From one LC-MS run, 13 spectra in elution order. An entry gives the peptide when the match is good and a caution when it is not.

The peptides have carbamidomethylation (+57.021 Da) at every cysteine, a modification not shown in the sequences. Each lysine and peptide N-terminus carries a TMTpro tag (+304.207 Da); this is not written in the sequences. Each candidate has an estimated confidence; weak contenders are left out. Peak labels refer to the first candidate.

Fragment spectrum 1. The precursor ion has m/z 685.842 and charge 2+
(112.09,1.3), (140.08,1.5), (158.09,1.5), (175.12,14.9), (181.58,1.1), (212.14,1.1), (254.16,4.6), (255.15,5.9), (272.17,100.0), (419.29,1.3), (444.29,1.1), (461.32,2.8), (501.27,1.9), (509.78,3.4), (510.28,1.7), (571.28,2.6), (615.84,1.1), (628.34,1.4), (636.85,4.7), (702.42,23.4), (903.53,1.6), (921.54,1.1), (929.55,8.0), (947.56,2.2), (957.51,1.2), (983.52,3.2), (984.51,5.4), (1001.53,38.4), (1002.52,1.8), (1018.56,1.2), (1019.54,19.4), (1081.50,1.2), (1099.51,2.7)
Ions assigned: 175.12 y1, 272.17 y2, 571.28 y5, 461.32 b1, 1099.51 b7, 158.09 y1-NH3, 254.16 y2-H2O, 255.15 y2-NH3, 702.42 b4-H3PO4, 1001.53 b7-H3PO4, 1081.50 b7-H2O, 501.27 b7-H3PO4 2+, 636.85 precursor-H3PO4 2+, 112.09 immonium R-NH3
Top candidate: RTGT(+79.97)PSDPR (medium, 75%); else RT(+79.97)GTPSDPR (very low, 25%)

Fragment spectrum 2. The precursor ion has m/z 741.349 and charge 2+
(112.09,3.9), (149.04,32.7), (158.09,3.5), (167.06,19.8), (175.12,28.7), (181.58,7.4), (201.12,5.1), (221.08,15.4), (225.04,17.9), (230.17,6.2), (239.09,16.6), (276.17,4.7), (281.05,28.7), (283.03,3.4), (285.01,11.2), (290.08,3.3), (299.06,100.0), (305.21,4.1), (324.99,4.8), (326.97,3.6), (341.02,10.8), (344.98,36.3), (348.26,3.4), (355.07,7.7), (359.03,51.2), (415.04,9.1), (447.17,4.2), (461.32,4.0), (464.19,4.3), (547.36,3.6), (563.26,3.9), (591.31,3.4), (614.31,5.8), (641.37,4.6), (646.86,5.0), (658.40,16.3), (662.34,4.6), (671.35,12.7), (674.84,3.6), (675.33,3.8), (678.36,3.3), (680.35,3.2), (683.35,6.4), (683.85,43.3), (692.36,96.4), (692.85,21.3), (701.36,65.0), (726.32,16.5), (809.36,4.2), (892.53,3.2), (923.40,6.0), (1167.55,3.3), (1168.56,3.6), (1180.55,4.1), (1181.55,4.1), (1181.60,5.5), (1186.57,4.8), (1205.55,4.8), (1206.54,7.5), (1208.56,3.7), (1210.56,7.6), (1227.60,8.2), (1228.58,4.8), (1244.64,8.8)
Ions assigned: 175.12 y1, 464.19 y3, 563.26 y4, 726.32 y5, 461.32 b1, 158.09 y1-NH3, 447.17 y3-NH3, 809.36 y6-H3PO4, 923.40 y7-H3PO4, 658.40 b3-H3PO4, 547.36 a2, 692.36 precursor-H3PO4 2+, 112.09 immonium R-NH3, 305.21 intact tag
Top candidate: RNT(+79.97)YVCER (high, 99%)
Chemical formula: C52[13C]7H98N17[15N]2O21PS
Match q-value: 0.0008

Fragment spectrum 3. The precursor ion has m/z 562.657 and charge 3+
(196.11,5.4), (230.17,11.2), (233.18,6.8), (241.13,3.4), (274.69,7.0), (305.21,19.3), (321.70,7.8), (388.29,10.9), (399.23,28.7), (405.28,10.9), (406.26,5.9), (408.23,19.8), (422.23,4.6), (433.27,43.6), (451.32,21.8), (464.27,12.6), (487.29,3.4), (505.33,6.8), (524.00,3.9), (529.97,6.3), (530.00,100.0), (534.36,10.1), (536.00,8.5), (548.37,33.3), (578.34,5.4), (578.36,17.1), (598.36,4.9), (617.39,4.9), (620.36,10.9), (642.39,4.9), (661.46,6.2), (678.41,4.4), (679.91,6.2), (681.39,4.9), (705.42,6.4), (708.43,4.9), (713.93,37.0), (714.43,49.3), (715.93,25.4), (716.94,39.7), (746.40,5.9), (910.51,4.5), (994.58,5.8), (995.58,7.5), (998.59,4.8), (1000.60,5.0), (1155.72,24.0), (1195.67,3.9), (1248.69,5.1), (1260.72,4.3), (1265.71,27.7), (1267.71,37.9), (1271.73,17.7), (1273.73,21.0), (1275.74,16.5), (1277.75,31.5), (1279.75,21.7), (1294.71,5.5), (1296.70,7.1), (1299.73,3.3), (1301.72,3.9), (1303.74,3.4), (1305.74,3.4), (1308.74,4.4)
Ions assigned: 451.32 y1, 548.37 y2, 274.69 y2 2+, 661.46 y3, 433.27 b1, 1155.72 y8-H3PO4, 578.36 y8-H3PO4 2+, 464.27 b6-H3PO4 2+, 405.28 a1, 530.00 precursor-H3PO4 3+, 305.21 intact tag
Top candidate: QPS(+79.97)ATRLPK (medium, 75%); else QPSAT(+79.97)RLPK (very low, 25%)

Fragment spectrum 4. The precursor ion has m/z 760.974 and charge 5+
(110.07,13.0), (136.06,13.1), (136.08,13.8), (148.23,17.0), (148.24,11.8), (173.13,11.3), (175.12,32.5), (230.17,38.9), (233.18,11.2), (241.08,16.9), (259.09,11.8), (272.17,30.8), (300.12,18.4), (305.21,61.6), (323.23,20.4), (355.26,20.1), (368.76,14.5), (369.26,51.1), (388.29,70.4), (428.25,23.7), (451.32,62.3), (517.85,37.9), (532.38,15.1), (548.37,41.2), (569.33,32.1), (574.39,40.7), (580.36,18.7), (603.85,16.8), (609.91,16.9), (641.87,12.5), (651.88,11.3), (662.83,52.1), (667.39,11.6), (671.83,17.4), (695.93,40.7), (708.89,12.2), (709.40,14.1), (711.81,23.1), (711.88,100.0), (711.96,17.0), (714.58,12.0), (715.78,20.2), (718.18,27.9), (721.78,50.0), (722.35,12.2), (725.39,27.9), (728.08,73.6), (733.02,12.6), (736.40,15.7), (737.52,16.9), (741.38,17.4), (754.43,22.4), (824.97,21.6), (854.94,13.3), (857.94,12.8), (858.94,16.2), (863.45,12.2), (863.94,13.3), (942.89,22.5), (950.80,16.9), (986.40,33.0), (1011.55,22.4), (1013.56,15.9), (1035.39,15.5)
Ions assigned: 175.12 y1, 737.52 b1, 369.26 b1 2+, 517.85 b4 2+, 574.39 b5 2+, 609.91 b6 2+, 695.93 b8 2+, 824.97 b10 2+, 641.87 y8-H3PO4 2+, 741.38 precursor-H3PO4 5+, 110.07 immonium H, 305.21 intact tag
Top candidate: KPLSLAGDEETECQSS(+79.97)PKHSS(+79.97)RER (very low, 35%); else KPLSLAGDEETECQSS(+79.97)PKHS(+79.97)SRER (very low, 30%); else KPLSLAGDEETECQS(+79.97)SPKHSS(+79.97)RER (very low, 5%); else KPLSLAGDEETECQS(+79.97)SPKHS(+79.97)SRER (very low, 5%)

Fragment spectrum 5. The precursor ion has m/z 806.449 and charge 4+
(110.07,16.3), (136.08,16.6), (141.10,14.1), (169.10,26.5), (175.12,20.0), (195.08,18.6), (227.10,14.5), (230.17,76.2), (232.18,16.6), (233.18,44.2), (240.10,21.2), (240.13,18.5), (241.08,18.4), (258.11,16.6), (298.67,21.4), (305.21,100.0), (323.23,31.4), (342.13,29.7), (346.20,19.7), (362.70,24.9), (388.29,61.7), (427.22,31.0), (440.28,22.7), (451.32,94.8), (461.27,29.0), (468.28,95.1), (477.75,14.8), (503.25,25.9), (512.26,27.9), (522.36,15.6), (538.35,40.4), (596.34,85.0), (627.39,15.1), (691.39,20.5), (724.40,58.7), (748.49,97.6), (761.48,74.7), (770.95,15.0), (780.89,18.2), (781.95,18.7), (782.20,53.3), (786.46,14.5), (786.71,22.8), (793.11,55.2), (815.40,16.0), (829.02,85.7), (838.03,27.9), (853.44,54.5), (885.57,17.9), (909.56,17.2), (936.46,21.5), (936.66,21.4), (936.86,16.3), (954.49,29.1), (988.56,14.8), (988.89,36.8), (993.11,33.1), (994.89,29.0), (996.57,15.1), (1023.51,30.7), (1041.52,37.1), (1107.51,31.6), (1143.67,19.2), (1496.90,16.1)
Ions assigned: 451.32 y1, 538.35 y2, 748.49 y4, 468.28 b1, 596.34 b2, 724.40 b3, 853.44 b4, 954.49 b5, 1041.52 b6, 829.02 y10-H3PO4 2+, 885.57 y11-H3PO4 2+, 993.11 y13-H3PO4 2+, 1023.51 b6-H2O, 440.28 a1, 781.95 precursor-H3PO4 4+, 136.08 immonium Y, 305.21 intact tag, 782.20 precursor-H3PO4 4+ M+1
Top candidate: YQQETSVSQLPGRPKS(+79.97)PLSK (high, 98%)
Chemical formula: C121[13C]21H236N31[15N]6O44P
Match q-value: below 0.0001

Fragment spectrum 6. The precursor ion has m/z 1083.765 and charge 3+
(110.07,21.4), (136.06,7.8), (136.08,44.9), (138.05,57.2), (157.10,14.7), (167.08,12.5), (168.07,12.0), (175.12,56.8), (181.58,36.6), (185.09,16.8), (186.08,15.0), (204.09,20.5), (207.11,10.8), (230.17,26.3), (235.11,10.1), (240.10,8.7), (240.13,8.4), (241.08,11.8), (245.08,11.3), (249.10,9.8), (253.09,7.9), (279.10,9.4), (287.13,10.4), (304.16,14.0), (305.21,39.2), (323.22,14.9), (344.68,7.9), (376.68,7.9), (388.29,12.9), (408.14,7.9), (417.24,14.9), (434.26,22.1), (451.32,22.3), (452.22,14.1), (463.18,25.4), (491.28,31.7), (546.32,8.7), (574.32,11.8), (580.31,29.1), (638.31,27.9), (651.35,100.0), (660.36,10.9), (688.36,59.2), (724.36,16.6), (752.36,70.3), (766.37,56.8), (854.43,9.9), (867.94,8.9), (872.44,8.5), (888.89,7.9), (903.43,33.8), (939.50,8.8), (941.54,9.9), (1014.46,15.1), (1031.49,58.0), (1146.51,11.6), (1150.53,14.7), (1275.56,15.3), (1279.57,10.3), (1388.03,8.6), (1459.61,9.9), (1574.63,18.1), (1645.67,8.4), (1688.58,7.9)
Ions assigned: 175.12 y1, 304.16 y2, 417.24 y3, 580.31 y4, 651.35 y5, 766.37 y6, 903.43 y7, 452.22 y7 2+, 1031.49 y8, 1146.51 y9, 1275.56 y10, 434.26 b1, 491.28 b2, 638.31 b3, 752.36 b4, 287.13 y2-NH3, 1014.46 y8-NH3, 1459.61 y12-H3PO4, 1574.63 y13-H3PO4, 1645.67 y14-H3PO4, 574.32 b3-CH4SO, 688.36 b4-CH4SO, 872.44 b6-CH4SO, 1150.53 b8-CH4SO, 1279.57 b9-CH4SO, 724.36 a4, 157.10 internal PS-CO, 167.08 internal PS-H2O, 185.09 internal PS, 207.11 internal YA-CO, 235.11 internal YA, 245.08 internal DE, 253.09 internal HD, 279.10 internal YD, 408.14 internal YDE, 463.18 internal PSYD, 110.07 immonium H, 136.08 immonium Y, 305.21 intact tag
Top candidate: EGM(+15.99)NPSYDEYADS(+79.97)DEDQHDAYLER (fairly high, 90%); else EGM(+15.99)NPS(+79.97)YDEYADSDEDQHDAYLER (very low, 5%)
Chemical formula: C126[13C]7H191N32[15N]2O57PS

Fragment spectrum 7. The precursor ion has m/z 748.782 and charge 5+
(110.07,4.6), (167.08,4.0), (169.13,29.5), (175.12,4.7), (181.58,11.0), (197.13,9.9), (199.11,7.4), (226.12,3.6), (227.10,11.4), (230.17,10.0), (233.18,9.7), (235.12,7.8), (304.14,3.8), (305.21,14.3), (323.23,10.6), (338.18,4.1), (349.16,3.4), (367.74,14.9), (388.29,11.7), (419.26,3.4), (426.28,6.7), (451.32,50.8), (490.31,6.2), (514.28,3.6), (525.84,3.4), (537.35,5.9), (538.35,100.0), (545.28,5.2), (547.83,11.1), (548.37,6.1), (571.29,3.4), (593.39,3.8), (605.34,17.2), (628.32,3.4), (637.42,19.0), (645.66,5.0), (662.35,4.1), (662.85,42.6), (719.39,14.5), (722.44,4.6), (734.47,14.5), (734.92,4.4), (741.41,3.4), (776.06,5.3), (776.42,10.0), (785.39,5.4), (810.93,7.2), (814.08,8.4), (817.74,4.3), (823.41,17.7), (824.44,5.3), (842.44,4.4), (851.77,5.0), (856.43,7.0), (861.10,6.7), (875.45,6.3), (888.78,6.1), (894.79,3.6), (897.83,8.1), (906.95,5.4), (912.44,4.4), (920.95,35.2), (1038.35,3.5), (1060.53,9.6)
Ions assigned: 451.32 y1, 538.35 y2, 637.42 y3, 734.47 y4, 367.74 y4 2+, 419.26 b1, 426.28 b2 2+, 490.31 b3 2+, 547.83 b4 2+, 605.34 b5 2+, 662.85 b6 2+, 719.39 b7 2+, 776.42 b8 2+, 856.43 b9 2+, 920.95 b10 2+, 912.44 b10-NH3 2+, 1060.53 b13-H3PO4 2+, 169.13 internal PV-CO, 197.13 internal PV, 199.11 internal TP, 227.10 internal EP, 235.12 internal PH, 349.16 internal PHN, 110.07 immonium H, 305.21 intact tag
Top candidate: NKQDDDLNCEPLS(+79.97)PHNITPEPVSK (low, 60%); else NKQDDDLNCEPLSPHNIT(+79.97)PEPVSK (very low, 35%)

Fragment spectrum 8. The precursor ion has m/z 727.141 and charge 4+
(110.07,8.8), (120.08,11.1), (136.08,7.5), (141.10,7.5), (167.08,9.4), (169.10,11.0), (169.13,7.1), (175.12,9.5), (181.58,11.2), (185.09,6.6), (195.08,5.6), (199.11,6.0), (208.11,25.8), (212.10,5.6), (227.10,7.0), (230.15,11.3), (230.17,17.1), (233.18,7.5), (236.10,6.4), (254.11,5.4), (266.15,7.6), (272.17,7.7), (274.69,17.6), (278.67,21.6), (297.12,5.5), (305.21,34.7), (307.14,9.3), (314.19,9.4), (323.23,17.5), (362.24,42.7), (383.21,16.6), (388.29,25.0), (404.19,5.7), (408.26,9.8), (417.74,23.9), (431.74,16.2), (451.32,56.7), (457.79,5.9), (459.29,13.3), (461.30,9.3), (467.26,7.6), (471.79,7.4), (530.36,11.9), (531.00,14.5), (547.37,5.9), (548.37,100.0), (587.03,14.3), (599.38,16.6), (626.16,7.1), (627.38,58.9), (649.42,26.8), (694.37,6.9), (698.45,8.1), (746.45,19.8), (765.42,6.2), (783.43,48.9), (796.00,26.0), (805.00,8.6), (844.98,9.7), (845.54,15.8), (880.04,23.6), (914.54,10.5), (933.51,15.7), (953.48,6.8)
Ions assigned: 451.32 y1, 548.37 y2, 274.69 y2 2+, 649.42 y3, 845.54 y5, 844.98 y9 2+, 362.24 b1, 459.29 b2, 627.38 b4, 530.36 y2-H2O, 796.00 y9-H3PO4 2+, 880.04 y11-H3PO4 2+, 783.43 b6-H3PO4, 599.38 a4, 141.10 internal PA-CO, 169.10 internal PA, 199.11 internal TP, 266.15 internal PPA, 698.45 internal PAPK, 120.08 immonium F, 305.21 intact tag
Top candidate: GPPASS(+79.97)PAPAPKFS(+79.97)PVTPK (fairly high, 90%); else GPPAS(+79.97)SPAPAPKFS(+79.97)PVTPK (very low, 10%)
Chemical formula: C109[13C]21H210N24[15N]6O39P2

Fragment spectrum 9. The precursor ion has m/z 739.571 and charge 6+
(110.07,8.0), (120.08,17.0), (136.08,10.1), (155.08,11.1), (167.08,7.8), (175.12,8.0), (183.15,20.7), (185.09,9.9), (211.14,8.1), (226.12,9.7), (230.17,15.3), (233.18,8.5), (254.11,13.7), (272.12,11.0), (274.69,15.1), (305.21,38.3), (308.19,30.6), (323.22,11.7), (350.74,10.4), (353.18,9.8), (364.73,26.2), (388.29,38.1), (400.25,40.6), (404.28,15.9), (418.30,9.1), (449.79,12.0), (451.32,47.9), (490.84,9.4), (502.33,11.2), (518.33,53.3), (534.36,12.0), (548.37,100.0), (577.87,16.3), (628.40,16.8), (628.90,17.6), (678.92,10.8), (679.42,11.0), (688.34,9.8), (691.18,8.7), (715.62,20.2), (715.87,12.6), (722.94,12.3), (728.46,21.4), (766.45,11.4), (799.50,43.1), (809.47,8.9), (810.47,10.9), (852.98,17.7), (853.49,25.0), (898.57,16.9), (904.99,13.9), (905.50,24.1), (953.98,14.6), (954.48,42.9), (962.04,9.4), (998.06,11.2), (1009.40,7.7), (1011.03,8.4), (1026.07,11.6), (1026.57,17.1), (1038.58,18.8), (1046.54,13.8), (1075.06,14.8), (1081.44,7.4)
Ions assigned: 451.32 y1, 548.37 y2, 274.69 y2 2+, 490.84 y3 2+, 534.36 y4 2+, 577.87 y5 2+, 628.40 y6 2+, 678.92 y7 2+, 809.47 y10 2+, 852.98 y11 2+, 404.28 b1, 518.33 b3, 728.46 b5, 799.50 b6, 898.57 b7, 953.98 b16 2+, 904.99 b16-H3PO4 2+, 226.12 internal AGP, 254.11 internal PSS-H2O, 272.12 internal PSS, 305.21 intact tag, 628.90 y6 2+ M+1, 679.42 y7 2+ M+1, 853.49 y11 2+ M+1, 905.50 b16-H3PO4 2+ M+1
Top candidate: VGGPLAVLGPS(+79.97)RSSEDLAGPLPSSVSSSSTTSSKPK (very low, 30%); else VGGPLAVLGPSRSS(+79.97)EDLAGPLPSSVSSSSTTSSKPK (very low, 30%); else VGGPLAVLGPSRS(+79.97)SEDLAGPLPSSVSSSSTTSSKPK (very low, 30%)

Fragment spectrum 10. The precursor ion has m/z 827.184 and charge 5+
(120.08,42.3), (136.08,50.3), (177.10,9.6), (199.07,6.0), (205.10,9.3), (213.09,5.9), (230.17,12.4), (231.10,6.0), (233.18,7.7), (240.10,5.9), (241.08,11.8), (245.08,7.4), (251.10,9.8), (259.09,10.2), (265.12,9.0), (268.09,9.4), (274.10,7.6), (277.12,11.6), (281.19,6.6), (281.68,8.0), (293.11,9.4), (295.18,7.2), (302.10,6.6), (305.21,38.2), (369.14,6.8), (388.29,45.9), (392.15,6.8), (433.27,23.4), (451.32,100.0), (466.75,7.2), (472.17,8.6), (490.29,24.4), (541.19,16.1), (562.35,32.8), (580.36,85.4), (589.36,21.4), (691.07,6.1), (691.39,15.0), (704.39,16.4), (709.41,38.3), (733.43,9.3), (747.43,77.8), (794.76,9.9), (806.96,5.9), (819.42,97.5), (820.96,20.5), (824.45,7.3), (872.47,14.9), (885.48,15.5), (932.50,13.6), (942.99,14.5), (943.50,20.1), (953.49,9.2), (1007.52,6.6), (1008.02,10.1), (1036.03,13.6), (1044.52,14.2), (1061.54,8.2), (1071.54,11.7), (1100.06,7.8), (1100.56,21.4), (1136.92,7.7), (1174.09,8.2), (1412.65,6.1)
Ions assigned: 451.32 y1, 580.36 y2, 709.41 y3, 872.47 y4, 1044.52 y6, 433.27 b1, 490.29 b2, 589.36 b3, 704.39 b4, 819.42 b5, 932.50 b6, 1061.54 b7, 747.43 b8 2+, 820.96 b9 2+, 885.48 b10 2+, 942.99 b11 2+, 1007.52 b12 2+, 1036.03 b13 2+, 1071.54 b14 2+, 1100.06 b15 2+, 562.35 y2-H2O, 281.68 y2-H2O 2+, 691.39 y3-H2O, 177.10 internal GF-CO, 205.10 internal GF, 213.09 internal ET-H2O, 231.10 internal ET, 241.08 internal EE-H2O, 245.08 internal ED, 259.09 internal EE, 265.12 internal YE-CO, 274.10 internal TGD, 277.12 internal FE, 293.11 internal YE, 302.10 internal DEG, 392.15 internal FED, 824.45 internal KFED, 120.08 immonium F, 136.08 immonium Y, 305.21 intact tag, 943.50 b11 2+ M+1, 1008.02 b12 2+ M+1
Top candidate: QGVDDIEKFEDEGAGFEES(+79.97)SETGDYEEK (low, 40%); else QGVDDIEKFEDEGAGFEESS(+79.97)ETGDYEEK (very low, 35%); else QGVDDIEKFEDEGAGFEESSET(+79.97)GDYEEK (very low, 25%)

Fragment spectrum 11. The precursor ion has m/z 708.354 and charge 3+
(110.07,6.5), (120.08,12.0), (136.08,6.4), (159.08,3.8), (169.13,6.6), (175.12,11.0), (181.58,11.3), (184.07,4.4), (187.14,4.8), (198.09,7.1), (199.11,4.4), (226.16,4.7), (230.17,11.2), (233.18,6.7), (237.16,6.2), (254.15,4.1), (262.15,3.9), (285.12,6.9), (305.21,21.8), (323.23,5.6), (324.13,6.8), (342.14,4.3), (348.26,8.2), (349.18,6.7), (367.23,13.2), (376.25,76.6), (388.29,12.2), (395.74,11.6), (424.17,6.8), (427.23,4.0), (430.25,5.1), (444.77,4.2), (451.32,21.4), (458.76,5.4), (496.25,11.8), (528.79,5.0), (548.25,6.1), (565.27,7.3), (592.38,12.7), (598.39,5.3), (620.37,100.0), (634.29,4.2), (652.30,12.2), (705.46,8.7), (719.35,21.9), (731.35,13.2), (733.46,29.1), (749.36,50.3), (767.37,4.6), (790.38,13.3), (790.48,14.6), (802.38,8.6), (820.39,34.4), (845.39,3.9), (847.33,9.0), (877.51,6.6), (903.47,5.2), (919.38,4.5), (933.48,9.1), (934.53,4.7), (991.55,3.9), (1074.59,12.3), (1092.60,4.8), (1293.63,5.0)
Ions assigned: 175.12 y1, 262.15 y2, 349.18 y3, 496.25 y4, 847.33 y7, 424.17 y7 2+, 376.25 b1, 620.37 b3, 733.46 b4, 790.48 b5, 877.51 b6, 934.53 b7, 991.55 b8, 1092.60 b9, 565.27 y5-H3PO4, 652.30 y6-H3PO4, 749.36 y7-H3PO4, 820.39 y8-H3PO4, 933.48 y9-H3PO4, 1074.59 b9-H2O, 348.26 a1, 592.38 a3, 705.46 a4, 159.08 internal GT, 120.08 immonium F, 305.21 intact tag
Top candidate: APFLGSGGTIAPSS(+79.97)FSSR (fairly high, 90%); else APFLGSGGTIAPS(+79.97)SFSSR (very low, 10%)
Chemical formula: C85[13C]7H145N22[15N]2O31P
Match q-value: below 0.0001

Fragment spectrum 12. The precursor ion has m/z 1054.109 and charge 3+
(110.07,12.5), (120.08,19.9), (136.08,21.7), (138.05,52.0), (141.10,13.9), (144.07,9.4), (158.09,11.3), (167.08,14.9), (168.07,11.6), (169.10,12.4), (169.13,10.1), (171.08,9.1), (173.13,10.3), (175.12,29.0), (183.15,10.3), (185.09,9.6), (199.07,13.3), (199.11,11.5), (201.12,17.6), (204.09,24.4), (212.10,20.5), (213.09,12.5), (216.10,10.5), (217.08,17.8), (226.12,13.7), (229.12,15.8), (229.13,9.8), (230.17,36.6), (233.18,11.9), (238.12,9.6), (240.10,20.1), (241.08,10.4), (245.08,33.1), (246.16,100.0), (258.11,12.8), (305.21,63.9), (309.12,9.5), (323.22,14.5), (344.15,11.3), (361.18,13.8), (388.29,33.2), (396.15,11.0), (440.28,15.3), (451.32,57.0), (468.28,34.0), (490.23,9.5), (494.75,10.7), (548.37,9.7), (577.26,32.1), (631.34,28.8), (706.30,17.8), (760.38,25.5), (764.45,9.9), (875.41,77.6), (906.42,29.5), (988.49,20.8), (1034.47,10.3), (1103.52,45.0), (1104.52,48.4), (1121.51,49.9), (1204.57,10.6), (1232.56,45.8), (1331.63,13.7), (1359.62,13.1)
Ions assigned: 175.12 y1, 246.16 y2, 361.18 y3, 490.23 y4, 577.26 y5, 706.30 y6, 906.42 y8, 1034.47 y9, 1121.51 y10, 468.28 b1, 631.34 b2, 760.38 b3, 875.41 b4, 988.49 b5, 1103.52 b6, 1232.56 b7, 1331.63 b8, 158.09 y1-NH3, 229.13 y2-NH3, 440.28 a1, 1204.57 a7, 173.13 internal SL-CO, 199.07 internal ES-H2O, 201.12 internal SL, 216.10 internal SQ, 217.08 internal ES, 229.12 internal DL, 245.08 internal ED, 344.15 internal DLD, 136.08 immonium Y, 305.21 intact tag, 1104.52 b6 M+1
Top candidate: YYEDLDEVSSTS(+79.97)S(+79.97)VSQSLESEDAR (very low, 15%); else YYEDLDEVSS(+79.97)TSS(+79.97)VSQSLESEDAR (very low, 10%); else YYEDLDEVSS(+79.97)TS(+79.97)SVSQSLESEDAR (very low, 10%); else YYEDLDEVS(+79.97)STSS(+79.97)VSQSLESEDAR (very low, 10%)

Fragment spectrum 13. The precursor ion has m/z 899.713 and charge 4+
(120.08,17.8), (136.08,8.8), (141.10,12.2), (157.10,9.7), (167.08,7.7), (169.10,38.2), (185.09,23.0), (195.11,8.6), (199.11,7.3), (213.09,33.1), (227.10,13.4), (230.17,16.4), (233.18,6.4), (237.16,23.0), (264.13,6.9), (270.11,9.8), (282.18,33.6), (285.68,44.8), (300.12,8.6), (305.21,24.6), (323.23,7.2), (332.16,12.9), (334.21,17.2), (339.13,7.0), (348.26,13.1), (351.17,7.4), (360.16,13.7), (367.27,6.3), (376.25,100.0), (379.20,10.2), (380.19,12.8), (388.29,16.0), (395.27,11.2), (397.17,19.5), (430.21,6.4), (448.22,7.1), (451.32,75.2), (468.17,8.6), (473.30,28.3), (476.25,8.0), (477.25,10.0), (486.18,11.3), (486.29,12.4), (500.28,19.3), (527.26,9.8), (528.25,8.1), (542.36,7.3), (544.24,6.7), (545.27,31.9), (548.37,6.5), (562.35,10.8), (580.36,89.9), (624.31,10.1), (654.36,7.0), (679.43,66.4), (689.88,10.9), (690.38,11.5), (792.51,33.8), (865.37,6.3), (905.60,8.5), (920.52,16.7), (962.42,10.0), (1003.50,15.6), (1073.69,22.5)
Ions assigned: 451.32 y1, 580.36 y2, 679.43 y3, 792.51 y4, 905.60 y5, 1073.69 y7, 376.25 b1, 473.30 b2, 562.35 y2-H2O, 920.52 b7-H3PO4, 348.26 a1, 542.36 a3, 141.10 internal AP-CO, 157.10 internal PS-CO, 167.08 internal PS-H2O, 169.10 internal AP, 185.09 internal PS, 195.11 internal PP, 199.11 internal EP-CO, 213.09 internal PD, 227.10 internal EP, 270.11 internal PDG, 282.18 internal PAL, 300.12 internal SPD, 360.16 internal PDF, 379.20 internal PPPS, 380.19 internal PPGGA, 395.27 internal PALL, 397.17 internal PSPD, 476.25 internal PPPPS, 477.25 internal PPPGGA, 486.18 internal PDGSE, 528.25 internal PDFPA, 544.24 internal PSPDF, 120.08 immonium F, 305.21 intact tag
Top candidate: APPPPSS(+79.97)PPPGGAPDGSEPSPDFPALLVEK (low, 60%); else APPPPS(+79.97)SPPPGGAPDGSEPSPDFPALLVEK (very low, 20%)

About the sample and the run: Species sampled: Homo sapiens. Proteolysis was carried out with trypsin. Fragmentation: HCD; instrument: Orbitrap Fusion Lumos.